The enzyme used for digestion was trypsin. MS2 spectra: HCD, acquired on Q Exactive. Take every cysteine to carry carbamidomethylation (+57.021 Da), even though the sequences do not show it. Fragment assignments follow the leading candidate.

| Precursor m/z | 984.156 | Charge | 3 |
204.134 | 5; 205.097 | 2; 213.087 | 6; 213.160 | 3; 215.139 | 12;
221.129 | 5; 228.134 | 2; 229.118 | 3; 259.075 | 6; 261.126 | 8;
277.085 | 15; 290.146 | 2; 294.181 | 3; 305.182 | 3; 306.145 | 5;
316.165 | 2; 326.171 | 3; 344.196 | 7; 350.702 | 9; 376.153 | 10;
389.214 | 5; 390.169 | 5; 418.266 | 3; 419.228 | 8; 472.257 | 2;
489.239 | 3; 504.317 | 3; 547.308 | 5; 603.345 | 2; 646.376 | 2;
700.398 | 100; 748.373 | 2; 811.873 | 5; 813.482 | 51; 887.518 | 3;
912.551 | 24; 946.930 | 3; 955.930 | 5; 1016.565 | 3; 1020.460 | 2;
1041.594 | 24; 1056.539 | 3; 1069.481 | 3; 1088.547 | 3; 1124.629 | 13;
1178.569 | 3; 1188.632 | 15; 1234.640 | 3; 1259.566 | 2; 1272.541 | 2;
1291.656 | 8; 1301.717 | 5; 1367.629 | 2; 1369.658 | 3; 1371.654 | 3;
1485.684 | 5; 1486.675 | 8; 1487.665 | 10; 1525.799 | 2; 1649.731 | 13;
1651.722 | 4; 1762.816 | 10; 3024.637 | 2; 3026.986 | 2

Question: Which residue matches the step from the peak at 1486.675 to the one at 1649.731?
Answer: They sit 163.056 apart, and that matches tyrosine (Y) (residue mass 163.063).

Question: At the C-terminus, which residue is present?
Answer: Arginine, R.

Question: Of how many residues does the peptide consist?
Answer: Residues: 25.

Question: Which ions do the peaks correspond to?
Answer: y2+ +DR = 290.146, y3+ +V = 389.214, y5+ +TI = 603.345, y6+ +P = 700.398, y6++ = 350.702, y7+ +L = 813.482, y8+ +V = 912.551, y9+ +E = 1041.594, y10+ +M[Oxidation] = 1188.632, y11+ +L = 1301.717, b2+ +LT = 215.139, b4+ +FG = 419.228, b12+ = 1371.654, b13+ +D = 1486.675, b14+ +Y = 1649.731, b15+ +L = 1762.816, b18++ +M[Oxidation]EV = 1069.481, y10-CH4SO+ = 1124.629, b3-H2O+ = 344.196, int(FG) = 205.097, int(VL) = 213.160, int(DI) = 229.118, int(M[Oxidation]E-H2O) = 259.075, int(LM[Oxidation]) = 261.126, int(M[Oxidation]E) = 277.085, int(TFG) = 306.145, int(M[Oxidation]EV) = 376.153, int(LM[Oxidation]E) = 390.169, int(LM[Oxidation]EV) = 489.239, b13+ M+1 = 1487.665

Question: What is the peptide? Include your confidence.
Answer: LTFGIEN[Deamidated]THEDIDYLM[Oxidation]EVLPTIVDR
Estimated confidence: 85%

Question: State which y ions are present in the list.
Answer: y2, y3, y5, y6, y7, y8, y9, y10 and y11.

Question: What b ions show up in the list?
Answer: b2, b4, b12, b13, b14, b15 and b18.

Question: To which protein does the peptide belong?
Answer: Cysteine desulfurase IscS (iscS, A3DDC6, Acetivibrio thermocellus), residues 355 to 379.